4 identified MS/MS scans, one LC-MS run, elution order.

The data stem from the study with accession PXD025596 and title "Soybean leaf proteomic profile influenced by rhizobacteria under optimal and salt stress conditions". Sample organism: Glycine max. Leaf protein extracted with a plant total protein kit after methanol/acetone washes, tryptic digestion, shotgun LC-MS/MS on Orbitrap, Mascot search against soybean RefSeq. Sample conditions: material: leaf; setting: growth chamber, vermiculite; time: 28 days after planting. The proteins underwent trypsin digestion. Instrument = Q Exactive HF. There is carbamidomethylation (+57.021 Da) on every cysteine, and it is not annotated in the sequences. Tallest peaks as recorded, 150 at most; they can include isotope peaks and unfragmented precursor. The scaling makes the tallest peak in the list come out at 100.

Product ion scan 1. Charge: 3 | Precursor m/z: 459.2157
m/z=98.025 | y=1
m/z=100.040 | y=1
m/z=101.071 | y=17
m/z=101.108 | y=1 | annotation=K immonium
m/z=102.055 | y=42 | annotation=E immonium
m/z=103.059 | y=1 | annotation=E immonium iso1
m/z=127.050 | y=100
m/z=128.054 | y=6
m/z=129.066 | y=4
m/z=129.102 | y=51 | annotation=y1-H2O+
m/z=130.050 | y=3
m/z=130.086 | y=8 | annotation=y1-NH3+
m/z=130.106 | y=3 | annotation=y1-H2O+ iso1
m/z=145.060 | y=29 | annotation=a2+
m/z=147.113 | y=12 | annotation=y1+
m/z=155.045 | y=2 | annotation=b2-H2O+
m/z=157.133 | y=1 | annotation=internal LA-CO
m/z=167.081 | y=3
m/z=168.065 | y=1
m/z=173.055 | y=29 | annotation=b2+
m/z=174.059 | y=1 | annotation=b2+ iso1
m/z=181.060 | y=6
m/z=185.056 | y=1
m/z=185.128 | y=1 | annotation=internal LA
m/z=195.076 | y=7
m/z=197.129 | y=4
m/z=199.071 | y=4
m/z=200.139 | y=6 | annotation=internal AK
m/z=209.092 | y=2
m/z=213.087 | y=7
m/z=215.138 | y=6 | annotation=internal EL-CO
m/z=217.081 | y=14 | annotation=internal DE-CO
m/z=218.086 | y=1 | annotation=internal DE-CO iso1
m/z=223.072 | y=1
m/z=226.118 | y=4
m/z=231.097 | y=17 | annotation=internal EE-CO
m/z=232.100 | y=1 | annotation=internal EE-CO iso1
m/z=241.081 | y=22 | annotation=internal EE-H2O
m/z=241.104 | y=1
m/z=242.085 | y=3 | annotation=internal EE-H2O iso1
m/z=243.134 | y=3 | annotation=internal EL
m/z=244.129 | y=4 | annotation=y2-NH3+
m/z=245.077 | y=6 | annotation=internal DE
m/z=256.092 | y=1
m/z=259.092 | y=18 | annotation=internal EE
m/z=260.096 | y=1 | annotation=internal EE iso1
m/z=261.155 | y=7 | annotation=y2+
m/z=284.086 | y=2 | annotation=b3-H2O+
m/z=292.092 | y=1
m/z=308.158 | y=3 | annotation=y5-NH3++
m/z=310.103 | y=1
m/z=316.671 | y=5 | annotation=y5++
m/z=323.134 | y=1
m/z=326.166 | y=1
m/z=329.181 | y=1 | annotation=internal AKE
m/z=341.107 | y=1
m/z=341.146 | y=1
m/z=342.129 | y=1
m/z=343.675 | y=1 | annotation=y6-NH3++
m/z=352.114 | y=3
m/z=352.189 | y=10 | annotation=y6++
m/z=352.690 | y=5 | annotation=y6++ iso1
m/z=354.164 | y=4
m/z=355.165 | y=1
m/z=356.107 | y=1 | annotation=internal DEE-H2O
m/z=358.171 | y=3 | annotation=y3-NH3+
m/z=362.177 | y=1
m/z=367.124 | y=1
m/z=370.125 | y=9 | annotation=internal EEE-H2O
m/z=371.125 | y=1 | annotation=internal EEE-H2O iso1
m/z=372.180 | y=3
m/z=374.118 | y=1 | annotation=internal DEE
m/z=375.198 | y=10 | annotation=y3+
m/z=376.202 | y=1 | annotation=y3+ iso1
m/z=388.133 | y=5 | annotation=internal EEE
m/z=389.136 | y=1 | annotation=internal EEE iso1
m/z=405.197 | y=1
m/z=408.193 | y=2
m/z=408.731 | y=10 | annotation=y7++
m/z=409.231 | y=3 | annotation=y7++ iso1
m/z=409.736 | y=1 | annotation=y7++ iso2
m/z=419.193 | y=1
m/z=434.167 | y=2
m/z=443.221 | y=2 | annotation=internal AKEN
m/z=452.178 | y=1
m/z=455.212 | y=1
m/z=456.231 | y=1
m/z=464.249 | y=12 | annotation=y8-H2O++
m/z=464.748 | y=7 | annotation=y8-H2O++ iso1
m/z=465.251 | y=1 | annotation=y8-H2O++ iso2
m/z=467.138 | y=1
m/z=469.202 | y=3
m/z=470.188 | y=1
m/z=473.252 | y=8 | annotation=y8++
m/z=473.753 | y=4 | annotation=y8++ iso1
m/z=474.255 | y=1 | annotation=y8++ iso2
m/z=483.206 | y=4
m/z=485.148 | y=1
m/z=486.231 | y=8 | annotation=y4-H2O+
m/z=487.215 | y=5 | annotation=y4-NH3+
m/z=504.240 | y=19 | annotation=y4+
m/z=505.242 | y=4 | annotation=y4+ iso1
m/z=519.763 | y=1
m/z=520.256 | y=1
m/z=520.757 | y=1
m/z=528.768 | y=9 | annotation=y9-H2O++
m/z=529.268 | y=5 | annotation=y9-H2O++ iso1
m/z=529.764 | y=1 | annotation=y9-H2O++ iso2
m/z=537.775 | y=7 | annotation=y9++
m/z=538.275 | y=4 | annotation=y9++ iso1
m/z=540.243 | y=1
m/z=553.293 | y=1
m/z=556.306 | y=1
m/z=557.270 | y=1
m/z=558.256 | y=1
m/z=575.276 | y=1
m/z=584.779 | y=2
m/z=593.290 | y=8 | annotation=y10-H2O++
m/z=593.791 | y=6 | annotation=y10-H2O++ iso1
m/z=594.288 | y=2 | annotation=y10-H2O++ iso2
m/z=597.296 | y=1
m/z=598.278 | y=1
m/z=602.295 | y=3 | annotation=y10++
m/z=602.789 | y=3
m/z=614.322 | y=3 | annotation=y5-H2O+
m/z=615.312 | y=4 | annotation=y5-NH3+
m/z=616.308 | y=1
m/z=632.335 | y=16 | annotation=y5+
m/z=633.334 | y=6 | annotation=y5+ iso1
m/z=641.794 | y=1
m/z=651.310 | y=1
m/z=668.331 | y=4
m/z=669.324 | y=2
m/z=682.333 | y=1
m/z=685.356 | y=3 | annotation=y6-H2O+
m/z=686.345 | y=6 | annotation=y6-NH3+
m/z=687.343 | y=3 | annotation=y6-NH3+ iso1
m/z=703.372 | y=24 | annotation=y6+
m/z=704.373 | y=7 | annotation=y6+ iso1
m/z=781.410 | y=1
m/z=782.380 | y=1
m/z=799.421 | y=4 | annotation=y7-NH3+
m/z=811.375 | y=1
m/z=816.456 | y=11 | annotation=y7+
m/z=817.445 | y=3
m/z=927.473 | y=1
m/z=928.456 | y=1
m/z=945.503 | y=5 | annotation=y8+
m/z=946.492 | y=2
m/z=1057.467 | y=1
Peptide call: GDEEELAKENNK
ID confidence: secure
Next best: n/a

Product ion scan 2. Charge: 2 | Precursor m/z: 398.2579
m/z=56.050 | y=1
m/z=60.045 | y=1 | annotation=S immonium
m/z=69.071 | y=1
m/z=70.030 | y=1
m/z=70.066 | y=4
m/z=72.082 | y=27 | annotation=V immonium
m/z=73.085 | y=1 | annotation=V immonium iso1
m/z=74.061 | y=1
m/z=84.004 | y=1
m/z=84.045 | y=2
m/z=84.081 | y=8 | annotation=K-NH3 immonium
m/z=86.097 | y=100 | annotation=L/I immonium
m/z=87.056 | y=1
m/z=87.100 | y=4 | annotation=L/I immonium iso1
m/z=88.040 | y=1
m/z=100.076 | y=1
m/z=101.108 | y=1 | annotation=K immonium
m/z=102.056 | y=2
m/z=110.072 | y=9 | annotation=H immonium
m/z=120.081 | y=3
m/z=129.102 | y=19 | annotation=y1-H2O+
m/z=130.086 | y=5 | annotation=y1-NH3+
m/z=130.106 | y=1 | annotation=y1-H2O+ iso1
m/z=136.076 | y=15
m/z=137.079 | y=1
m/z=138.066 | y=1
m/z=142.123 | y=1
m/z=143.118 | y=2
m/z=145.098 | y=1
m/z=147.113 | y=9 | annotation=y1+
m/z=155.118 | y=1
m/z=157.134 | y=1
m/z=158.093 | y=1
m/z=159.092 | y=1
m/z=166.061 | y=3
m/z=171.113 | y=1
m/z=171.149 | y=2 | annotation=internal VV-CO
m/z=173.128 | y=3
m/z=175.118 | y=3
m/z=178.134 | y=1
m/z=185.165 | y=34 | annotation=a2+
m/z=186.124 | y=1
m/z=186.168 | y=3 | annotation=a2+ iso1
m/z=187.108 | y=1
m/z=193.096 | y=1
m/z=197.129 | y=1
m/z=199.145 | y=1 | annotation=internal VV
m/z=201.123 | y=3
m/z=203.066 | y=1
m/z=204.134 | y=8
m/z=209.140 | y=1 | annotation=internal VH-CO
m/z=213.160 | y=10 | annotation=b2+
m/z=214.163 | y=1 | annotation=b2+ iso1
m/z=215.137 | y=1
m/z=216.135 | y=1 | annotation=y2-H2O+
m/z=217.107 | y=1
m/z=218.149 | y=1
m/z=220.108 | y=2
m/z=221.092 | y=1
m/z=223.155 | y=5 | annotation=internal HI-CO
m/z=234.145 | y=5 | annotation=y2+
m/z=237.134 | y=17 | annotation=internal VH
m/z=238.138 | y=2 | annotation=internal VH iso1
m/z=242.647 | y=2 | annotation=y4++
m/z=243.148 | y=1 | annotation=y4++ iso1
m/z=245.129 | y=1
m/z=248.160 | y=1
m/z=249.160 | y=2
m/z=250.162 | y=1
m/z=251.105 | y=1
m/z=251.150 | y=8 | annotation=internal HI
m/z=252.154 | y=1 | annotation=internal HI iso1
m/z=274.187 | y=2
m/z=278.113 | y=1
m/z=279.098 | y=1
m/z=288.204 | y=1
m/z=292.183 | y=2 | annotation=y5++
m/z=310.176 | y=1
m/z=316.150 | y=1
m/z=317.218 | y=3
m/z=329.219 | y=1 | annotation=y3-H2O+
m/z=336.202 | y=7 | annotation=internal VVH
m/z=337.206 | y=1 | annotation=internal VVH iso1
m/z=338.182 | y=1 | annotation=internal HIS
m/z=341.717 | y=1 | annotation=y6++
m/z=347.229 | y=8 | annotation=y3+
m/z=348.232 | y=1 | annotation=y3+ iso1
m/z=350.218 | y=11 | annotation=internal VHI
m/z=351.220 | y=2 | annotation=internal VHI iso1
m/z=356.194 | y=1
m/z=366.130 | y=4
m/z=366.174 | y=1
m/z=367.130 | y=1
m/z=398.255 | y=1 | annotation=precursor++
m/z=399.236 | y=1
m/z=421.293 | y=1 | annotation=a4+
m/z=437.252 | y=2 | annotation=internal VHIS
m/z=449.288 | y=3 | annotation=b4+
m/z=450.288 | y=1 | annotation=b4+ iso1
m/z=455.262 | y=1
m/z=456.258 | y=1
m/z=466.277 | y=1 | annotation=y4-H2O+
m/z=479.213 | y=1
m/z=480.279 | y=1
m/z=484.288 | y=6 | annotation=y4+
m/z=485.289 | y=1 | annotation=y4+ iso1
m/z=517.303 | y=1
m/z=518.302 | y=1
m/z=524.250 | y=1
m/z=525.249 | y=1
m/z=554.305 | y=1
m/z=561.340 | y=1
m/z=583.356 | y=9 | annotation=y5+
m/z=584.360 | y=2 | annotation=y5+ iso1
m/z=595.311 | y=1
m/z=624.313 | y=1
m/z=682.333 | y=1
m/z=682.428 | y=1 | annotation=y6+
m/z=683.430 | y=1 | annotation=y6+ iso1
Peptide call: LVVHISK
ID confidence: secure
Next best: n/a
Probably mixed in: LSDYIGK (2+, m/z 398.22): b2+ 201.123, y2+ 204.134, b3+ 316.150, y3+ 317.218, b4+ 479.213, y4+ 480.279, y5+ 595.311

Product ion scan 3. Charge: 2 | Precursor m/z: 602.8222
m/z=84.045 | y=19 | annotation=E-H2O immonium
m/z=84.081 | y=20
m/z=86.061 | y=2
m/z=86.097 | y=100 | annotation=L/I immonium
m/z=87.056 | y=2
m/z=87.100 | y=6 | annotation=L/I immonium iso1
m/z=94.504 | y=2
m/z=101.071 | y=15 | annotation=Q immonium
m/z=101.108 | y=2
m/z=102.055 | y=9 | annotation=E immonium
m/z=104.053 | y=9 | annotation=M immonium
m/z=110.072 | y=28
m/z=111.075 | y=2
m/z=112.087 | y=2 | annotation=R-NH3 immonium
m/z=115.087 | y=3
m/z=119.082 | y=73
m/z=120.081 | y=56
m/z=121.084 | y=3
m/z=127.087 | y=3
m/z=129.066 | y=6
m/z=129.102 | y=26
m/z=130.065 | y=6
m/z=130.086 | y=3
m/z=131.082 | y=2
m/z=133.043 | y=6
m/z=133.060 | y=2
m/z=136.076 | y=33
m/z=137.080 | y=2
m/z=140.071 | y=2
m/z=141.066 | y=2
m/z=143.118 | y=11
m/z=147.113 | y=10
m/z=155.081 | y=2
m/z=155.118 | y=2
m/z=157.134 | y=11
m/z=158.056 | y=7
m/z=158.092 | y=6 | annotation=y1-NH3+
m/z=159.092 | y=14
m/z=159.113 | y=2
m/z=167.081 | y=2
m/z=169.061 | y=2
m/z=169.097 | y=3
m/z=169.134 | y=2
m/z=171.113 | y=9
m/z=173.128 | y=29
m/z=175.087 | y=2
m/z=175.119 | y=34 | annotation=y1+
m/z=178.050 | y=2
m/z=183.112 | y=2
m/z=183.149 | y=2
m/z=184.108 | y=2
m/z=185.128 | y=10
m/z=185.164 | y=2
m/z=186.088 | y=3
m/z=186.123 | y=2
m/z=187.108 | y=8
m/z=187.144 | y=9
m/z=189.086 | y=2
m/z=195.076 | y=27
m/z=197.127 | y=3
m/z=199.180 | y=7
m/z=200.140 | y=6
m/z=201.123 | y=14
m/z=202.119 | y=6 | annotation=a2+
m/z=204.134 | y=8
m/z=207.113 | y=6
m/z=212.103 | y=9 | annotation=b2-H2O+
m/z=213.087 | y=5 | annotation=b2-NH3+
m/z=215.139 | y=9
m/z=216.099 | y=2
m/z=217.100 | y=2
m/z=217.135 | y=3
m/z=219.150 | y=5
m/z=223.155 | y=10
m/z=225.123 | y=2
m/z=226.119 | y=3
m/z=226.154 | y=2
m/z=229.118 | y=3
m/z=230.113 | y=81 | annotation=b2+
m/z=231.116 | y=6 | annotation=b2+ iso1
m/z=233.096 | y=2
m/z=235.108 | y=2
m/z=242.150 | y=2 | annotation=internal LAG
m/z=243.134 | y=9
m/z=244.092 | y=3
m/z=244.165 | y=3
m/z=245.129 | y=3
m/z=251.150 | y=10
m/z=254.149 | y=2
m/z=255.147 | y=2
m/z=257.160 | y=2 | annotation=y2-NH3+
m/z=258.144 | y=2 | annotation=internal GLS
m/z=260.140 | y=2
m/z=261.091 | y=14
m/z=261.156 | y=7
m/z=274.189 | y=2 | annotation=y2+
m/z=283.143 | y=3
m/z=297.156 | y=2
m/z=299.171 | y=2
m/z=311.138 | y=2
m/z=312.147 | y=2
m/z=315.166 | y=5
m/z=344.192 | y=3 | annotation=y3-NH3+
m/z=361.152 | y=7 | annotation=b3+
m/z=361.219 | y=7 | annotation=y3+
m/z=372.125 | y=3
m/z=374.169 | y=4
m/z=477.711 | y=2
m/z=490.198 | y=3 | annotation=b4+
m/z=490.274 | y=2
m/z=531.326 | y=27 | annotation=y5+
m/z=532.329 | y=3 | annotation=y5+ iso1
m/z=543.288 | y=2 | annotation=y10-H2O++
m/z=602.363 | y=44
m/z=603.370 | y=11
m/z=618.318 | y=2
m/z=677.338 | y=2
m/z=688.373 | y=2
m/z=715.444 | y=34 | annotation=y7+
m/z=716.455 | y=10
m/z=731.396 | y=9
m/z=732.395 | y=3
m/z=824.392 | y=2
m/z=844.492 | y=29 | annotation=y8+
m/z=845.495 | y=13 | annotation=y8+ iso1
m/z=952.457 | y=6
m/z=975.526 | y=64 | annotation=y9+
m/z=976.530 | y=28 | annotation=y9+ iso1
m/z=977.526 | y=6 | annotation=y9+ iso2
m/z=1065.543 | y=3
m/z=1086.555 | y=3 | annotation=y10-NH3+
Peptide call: TQMELAGLSVR
ID confidence: secure
Next best: n/a

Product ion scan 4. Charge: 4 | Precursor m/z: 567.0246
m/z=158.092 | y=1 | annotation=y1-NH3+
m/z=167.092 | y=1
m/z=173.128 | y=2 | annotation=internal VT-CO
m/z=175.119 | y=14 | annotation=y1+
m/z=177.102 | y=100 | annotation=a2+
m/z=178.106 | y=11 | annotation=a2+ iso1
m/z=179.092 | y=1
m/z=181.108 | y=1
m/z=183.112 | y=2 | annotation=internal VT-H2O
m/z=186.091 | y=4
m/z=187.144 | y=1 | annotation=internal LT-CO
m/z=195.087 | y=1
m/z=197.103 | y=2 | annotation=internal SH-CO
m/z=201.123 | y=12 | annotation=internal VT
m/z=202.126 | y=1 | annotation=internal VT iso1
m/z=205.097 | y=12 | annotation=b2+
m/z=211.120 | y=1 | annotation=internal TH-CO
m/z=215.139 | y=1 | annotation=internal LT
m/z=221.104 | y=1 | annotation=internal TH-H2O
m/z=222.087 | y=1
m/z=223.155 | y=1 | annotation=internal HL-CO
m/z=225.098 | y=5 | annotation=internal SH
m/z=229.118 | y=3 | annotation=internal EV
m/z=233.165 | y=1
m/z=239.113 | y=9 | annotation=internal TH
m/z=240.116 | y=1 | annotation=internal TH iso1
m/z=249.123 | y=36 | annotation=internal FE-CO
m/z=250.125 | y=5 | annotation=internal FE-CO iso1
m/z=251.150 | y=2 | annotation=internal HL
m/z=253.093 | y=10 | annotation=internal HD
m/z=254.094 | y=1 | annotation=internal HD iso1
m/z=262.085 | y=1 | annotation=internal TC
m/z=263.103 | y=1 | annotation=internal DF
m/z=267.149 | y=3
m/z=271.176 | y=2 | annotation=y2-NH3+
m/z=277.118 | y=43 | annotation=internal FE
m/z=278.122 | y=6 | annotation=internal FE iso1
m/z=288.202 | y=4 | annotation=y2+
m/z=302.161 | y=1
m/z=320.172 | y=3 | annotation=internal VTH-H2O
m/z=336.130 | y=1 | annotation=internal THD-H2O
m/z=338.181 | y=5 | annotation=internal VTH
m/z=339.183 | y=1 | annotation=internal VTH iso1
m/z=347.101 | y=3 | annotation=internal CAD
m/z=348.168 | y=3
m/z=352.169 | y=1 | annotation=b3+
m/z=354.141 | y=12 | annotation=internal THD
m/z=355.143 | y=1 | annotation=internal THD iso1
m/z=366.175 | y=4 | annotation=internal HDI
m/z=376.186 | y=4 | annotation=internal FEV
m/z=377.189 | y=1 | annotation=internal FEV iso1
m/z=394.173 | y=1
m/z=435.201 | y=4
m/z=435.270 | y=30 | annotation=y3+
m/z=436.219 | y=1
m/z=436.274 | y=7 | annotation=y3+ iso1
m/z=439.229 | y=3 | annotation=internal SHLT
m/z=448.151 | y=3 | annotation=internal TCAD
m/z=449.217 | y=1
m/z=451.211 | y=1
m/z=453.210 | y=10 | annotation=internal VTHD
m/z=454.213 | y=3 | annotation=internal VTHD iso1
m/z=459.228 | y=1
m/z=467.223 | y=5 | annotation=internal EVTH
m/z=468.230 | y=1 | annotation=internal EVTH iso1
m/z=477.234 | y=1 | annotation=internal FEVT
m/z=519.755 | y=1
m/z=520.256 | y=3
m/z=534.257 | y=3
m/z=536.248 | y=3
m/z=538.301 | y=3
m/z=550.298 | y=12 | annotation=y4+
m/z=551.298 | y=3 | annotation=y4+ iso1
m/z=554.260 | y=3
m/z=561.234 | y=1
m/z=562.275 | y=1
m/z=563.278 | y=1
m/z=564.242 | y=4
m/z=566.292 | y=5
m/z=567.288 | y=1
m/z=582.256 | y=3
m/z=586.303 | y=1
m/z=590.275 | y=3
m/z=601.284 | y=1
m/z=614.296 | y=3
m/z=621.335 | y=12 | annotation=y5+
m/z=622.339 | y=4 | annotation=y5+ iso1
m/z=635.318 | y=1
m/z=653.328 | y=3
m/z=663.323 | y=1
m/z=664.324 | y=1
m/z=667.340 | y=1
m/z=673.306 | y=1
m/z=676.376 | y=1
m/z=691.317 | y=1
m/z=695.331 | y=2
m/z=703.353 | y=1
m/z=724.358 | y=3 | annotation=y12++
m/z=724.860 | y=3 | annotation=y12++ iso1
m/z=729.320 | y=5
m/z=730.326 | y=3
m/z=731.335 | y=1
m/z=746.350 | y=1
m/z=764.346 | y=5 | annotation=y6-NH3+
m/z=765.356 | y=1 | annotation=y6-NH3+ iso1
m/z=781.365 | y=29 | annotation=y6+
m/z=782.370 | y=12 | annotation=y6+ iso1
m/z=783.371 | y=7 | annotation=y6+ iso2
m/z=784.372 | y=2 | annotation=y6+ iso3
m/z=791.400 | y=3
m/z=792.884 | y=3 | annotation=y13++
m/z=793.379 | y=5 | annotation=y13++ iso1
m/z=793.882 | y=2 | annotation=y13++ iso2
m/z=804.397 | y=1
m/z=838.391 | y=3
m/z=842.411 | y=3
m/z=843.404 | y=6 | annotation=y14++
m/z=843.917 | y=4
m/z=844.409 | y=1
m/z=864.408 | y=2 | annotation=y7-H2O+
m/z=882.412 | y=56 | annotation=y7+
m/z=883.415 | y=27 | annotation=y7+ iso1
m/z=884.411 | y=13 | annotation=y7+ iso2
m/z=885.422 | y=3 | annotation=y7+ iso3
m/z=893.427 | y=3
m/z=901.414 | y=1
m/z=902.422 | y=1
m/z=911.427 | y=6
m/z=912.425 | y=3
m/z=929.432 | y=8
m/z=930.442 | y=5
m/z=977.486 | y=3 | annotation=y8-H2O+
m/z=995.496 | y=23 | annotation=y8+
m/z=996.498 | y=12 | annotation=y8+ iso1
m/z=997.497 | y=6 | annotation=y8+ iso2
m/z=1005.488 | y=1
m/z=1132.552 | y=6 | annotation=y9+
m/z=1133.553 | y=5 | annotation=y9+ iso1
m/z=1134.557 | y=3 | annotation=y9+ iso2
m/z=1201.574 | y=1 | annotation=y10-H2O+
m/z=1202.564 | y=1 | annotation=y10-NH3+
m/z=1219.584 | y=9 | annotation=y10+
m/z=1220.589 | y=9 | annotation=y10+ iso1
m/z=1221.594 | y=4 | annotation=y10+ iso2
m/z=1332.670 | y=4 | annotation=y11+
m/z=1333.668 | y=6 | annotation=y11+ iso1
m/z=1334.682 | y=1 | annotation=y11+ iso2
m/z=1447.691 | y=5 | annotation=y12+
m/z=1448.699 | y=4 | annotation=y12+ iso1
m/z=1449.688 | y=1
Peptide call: GFFEVTHDISHLTCADFLR
ID confidence: secure
Next best: n/a